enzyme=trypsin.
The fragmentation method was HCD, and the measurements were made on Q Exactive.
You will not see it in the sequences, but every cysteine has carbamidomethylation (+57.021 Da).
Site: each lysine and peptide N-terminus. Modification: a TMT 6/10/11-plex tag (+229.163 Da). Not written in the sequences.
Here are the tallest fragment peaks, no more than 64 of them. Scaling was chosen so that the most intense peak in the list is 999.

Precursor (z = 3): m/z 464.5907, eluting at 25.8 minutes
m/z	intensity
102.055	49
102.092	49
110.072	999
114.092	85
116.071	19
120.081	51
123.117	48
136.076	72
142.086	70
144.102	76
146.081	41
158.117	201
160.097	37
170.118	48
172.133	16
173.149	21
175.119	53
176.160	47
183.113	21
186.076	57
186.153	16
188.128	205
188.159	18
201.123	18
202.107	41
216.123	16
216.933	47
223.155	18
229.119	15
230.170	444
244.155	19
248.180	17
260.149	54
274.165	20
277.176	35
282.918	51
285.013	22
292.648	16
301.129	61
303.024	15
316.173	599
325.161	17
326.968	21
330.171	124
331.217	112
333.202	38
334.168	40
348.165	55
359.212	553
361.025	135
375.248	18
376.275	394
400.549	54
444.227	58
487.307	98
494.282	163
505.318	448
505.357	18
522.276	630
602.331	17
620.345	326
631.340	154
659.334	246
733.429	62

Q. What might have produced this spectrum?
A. EYHIDEK
Confidence in the match: secure, 99%
Alternative assignments: nothing close

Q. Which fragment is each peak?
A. 376.275 is y1+; 505.318 is y2+; 620.345 is y3+; 733.429 is y4+; 359.212 is b1+; 522.276 is b2+; 659.334 is b3+; 330.171 is b3++; 444.227 is b5++; 487.307 is y2-H2O+; 244.155 is y2-H2O++; 602.331 is y3-H2O+; 331.217 is a1+; 494.282 is a2+; 631.340 is a3+; 201.123 is int(ID-CO); 229.119 is int(ID); 301.129 is int(YH); 102.055 is immonium E; 110.072 is immonium H; 136.076 is immonium Y; 230.170 is whole tag

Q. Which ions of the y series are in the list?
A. y1, y2, y3 and y4.

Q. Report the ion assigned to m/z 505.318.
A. m/z 505.318 corresponds to y2+, i.e. the last 2 residues (EK), charge 1+.

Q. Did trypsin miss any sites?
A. Zero missed sites.